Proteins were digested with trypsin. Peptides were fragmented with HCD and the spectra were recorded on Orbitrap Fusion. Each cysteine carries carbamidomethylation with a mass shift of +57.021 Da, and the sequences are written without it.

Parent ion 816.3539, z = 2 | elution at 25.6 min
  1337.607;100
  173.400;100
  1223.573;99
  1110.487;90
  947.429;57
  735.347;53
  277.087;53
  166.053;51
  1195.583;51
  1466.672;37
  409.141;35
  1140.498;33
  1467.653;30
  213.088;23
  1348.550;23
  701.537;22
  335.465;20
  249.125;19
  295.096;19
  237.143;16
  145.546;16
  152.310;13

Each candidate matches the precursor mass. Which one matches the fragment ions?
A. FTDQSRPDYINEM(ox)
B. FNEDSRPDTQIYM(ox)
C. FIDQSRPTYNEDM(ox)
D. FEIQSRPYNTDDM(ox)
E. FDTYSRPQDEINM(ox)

FTDQSRPDYINEM(ox), listed as A.

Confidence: confident
Explained peaks:
mz,ion
166.053,y1
295.096,y2
409.141,y3
1140.498,y9
249.125,b2
735.347,b6
947.429,b8
1110.487,b9
1223.573,b10
1337.607,b11
1466.672,b12
277.087,y2-H2O
1195.583,a10
213.088,int. PD